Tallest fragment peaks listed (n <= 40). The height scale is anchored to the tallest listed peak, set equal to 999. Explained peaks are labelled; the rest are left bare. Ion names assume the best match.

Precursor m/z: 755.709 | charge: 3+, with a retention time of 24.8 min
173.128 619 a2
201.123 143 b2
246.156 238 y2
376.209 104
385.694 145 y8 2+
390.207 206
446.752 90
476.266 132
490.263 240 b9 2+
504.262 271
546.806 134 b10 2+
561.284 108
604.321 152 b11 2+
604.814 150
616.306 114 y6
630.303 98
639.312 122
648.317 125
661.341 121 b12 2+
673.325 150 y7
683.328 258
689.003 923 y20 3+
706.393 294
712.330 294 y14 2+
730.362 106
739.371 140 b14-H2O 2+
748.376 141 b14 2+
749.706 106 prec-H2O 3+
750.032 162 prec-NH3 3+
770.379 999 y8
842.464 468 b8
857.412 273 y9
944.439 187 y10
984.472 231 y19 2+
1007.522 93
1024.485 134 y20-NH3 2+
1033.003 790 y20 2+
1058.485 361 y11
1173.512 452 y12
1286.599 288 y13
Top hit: SLPPRGPHHLDNSSPGPGSEAR
Conf.: very high, 99%
Modifications: none
Chemical formula: C95H149N33O32
Intensity explained: 79%
Backbone bonds with an ion: 12 of 21
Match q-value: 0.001
Protein: Ataxin-2-like protein (Atxn2l, Q7TQH0)
Order taken from the database: S1-L2, P4-H8, P17-E20, A21-R22

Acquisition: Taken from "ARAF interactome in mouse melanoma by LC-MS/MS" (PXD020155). The sample is from Mus musculus. Digested with trypsin. The instrument was Q Exactive HF-X, and the fragmentation method was HCD.